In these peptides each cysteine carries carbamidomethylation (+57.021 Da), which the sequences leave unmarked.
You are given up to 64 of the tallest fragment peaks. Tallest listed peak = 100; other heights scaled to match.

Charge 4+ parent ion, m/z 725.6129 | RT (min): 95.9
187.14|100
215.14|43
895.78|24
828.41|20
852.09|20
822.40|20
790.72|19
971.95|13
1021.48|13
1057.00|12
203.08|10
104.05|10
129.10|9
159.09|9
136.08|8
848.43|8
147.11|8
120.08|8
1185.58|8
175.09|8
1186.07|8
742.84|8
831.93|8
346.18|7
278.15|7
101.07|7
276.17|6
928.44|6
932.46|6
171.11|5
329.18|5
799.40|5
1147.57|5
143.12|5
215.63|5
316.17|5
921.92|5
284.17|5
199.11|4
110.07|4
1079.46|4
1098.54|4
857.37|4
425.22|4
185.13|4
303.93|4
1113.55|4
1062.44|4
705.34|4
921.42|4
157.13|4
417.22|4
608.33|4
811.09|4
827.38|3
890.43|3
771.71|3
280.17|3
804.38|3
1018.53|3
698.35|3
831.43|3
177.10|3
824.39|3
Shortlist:
1. TLMALGSLAVTKNDGNYRGDPNWFMK - 0.99
Mods: none | Elemental formula: C128H199N35O38S2 | Matched intensity: 77% | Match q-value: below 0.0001 | Neutral mass: 2898.422 Da
Identified fragments:
* 187.14 = a(2)
* 215.14 = b(2)
* 895.78 = y(24)^3
* 828.41 = y(22)^3
* 852.09 = y(23)^3
* 822.40 = y(6)
* 790.72 = y(21)^3
* 971.95 = y(16)^2
* 1021.48 = y(17)^2
* 1057.00 = y(18)^2
* 203.08 = MA internal
* 104.05 = immonium M
* 129.10 = y(1)-18
* 159.09 = immonium W
* 136.08 = immonium Y
* 147.11 = y(1)
* 120.08 = immonium F
* 1185.58 = y(21)^2
* 175.09 = MA-28 internal
* 742.84 = y(12)^2
* 346.18 = b(3)
* 278.15 = y(2)
* 171.11 = LG internal
* 329.18 = ALGS internal
* 143.12 = LG-28 internal
* 316.17 = LMA internal
* 921.92 = y(15)^2 M+1
* 857.37 = y(14)^2
* 425.22 = y(3)
* 185.13 = AL internal
* 1113.55 = y(19)^2
* 921.42 = y(15)^2
* 157.13 = AL-28 internal
* 417.22 = b(4)
* 771.71 = y(20)^3

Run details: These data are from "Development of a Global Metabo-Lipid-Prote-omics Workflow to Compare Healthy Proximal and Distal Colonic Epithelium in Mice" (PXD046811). The material is from Mus musculus. Experimental condition: genotype: wild type; health: healthy. The proteins had been digested by trypsin. MS instrument: Q Exactive HF-X | fragmentation: HCD.